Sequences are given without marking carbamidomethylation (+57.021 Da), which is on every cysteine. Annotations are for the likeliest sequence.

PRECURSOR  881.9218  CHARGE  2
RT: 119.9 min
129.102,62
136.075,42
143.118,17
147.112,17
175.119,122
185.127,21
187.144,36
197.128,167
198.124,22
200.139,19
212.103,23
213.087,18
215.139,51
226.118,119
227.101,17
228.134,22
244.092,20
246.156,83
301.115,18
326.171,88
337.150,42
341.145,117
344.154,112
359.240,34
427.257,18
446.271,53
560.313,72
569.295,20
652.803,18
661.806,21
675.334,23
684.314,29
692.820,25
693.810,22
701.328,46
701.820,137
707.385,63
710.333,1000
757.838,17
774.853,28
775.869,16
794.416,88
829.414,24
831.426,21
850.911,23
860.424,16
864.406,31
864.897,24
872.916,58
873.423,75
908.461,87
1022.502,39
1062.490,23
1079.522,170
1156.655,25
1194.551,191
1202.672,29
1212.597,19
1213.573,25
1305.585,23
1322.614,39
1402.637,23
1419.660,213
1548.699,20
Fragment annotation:
175.119: y1
185.127: internal-LA
187.144: a2
197.128: b2-H2O
198.124: internal-PQ-CO
215.139: b2
226.118: internal-PQ
227.101: internal-EP
244.092: internal-QD
246.156: y2
301.115: internal-QDG
326.171: b3-H2O
341.145: internal-PQD
359.240: y3
446.271: y4
560.313: y5
569.295: b5
652.803: y12-H2O(2+)
661.806: y12(2+)
684.314: b6
701.328: y13-H2O(2+)
701.820: y13-NH3(2+)
707.385: y6
710.333: y13(2+)
774.853: y14(2+)
794.416: y7
872.916: prec-H2O(2+)
873.423: prec-H2O(2+)+i
908.461: y8
1022.502: y9
1062.490: y10-NH3
1079.522: y10
1194.551: y11
1305.585: y12-NH3
1322.614: y12
1402.637: y13-NH3
1419.660: y13
1548.699: y14
What it could be:
1) LTEPQDGNNSFNSLAR, probability 99%
Molecular formula: C73H115N23O28
Calculated mass: 1761.8282 Da
Share of listed intensity explained: 83%
Cleavages seen: 14 of 15
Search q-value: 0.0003
Order not shown by the fragments: L1-T2

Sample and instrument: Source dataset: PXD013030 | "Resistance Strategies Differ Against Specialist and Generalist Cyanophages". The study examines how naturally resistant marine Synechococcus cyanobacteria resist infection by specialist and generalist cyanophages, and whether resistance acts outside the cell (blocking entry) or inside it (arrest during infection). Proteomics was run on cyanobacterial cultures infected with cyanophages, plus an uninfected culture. Digested with trypsin. Acquisition details: instrument Q Exactive, fragmentation HCD.